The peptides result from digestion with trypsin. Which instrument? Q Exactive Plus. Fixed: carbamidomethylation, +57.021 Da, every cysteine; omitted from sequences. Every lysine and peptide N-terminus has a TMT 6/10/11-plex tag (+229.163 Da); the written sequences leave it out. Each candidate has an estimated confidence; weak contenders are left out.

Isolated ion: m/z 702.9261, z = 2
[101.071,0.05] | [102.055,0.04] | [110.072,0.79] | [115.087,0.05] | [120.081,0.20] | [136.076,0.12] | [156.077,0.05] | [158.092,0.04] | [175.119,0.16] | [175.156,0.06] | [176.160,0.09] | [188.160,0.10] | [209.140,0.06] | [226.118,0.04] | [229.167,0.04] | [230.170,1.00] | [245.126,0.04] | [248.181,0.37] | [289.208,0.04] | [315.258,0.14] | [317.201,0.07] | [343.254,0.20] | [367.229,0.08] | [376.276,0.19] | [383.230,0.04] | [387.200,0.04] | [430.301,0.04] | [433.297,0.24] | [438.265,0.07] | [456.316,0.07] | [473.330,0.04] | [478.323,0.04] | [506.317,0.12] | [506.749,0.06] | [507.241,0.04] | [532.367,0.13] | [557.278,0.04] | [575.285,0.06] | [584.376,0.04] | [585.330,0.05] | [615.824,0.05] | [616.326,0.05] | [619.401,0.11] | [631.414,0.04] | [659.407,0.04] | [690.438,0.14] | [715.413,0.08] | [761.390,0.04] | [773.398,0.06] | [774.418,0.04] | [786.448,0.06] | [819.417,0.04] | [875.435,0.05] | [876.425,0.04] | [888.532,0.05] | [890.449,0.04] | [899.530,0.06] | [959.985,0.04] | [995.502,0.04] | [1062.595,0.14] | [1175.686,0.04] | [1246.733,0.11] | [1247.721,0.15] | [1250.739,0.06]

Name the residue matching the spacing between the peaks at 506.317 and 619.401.
A residue mass of 113.084, that of leucine or isoleucine (L/I), matches the observed gap of 113.084.

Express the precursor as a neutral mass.
1403.838 Da, the result of (m/z minus 1.00728) times 2.

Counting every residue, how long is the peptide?
Number of residues: 11.

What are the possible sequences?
{"IYLAPTLAASR": "99%"}

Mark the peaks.
136.076: Imm-Y
158.092: y1-NH3
175.119: y1
230.170: whole tag
245.126: y2-NH3
315.258: a1
343.254: b1
383.230: internal LAPT
387.200: y4-NH3
478.323: a2
506.317: b2
619.401: b3
690.438: b4
715.413: y7
786.448: y8
888.532: b6
899.530: y9
1062.595: y10

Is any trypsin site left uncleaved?
Missed cleavages: none.